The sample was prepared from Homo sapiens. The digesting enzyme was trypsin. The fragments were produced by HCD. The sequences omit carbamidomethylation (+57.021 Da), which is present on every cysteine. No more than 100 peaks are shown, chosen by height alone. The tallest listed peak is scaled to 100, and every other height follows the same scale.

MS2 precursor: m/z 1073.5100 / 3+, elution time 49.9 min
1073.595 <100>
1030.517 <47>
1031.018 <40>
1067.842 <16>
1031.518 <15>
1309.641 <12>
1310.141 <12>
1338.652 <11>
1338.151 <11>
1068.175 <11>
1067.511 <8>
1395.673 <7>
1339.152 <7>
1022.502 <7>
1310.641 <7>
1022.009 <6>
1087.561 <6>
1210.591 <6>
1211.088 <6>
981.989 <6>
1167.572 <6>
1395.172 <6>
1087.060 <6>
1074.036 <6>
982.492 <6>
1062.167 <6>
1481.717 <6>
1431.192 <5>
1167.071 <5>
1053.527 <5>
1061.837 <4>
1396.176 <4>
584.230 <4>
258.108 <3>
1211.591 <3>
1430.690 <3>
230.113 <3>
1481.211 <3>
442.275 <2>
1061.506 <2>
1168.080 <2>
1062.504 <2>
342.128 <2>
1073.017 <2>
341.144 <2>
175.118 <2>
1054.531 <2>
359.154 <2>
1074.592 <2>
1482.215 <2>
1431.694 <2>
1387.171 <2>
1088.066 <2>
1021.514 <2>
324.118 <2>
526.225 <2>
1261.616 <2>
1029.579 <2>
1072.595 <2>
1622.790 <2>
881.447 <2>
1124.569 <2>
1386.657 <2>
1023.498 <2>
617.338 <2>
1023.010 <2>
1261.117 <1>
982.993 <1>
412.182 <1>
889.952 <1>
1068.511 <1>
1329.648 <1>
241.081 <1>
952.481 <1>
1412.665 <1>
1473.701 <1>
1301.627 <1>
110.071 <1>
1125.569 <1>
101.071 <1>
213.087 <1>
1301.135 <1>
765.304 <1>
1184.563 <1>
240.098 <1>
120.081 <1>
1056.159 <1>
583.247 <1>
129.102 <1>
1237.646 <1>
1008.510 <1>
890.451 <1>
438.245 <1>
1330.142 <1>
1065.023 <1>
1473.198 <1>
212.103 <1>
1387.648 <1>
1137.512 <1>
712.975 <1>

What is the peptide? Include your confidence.
QETANGPTSCLPPSRPINNMTATYNQLSR - 99%

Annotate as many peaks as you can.
101.07,a1+
175.12,y1+
230.11,a2+
240.10,b2-H2O+
241.08,b2-NH3+
258.11,b2+
341.14,b3-H2O+
342.13,b3-NH3+
359.15,b3+
412.18,b4-H2O+
438.25,internal PPSR
526.23,b5-H2O+
583.25,b6-H2O+
584.23,b6-NH3+
617.34,y5+
881.45,y7+
889.95,y15++
890.45,y15++ iso1
952.48,y8+
981.99,y17++
982.49,y17++ iso1
982.99,y17++ iso2
1021.51,y18-H2O++
1022.01,y18-NH3++
1022.50,y18-NH3++ iso1
1023.01,y18-NH3++ iso2
1030.52,y18++
1031.02,y18++ iso1
1031.52,y18++ iso2
1053.53,y9+
1054.53,y9+ iso1
1067.51,precursor-H2O+++
1067.84,precursor-H2O+++ iso1
1068.18,precursor-H2O+++ iso2
1068.51,precursor-H2O+++ iso3
1087.06,y19++
1087.56,y19++ iso1
1088.07,y19++ iso2
1167.07,y20++
1167.57,y20++ iso1
1168.08,y20++ iso2
1184.56,y10+
1210.59,y21++
1211.09,y21++ iso1
1211.59,y21++ iso2
1261.12,y22++
1261.62,y22++ iso1
1301.14,y23-NH3++
1301.63,y23-NH3++ iso1
1309.64,y23++
1310.14,y23++ iso1
1310.64,y23++ iso2
1329.65,y24-NH3++
1330.14,y24-NH3++ iso1
1338.15,y24++
1338.65,y24++ iso1
1339.15,y24++ iso2
1386.66,y25-NH3++
1387.17,y25-NH3++ iso1
1395.17,y25++
1395.67,y25++ iso1
1396.18,y25++ iso2
1412.67,y12+
1430.69,y26++
1431.19,y26++ iso1
1431.69,y26++ iso2
1481.21,y27++
1481.72,y27++ iso1
1482.22,y27++ iso2
1622.79,y14+

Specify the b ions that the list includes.
b2 and b3.

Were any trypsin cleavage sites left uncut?
Missed cleavages: none.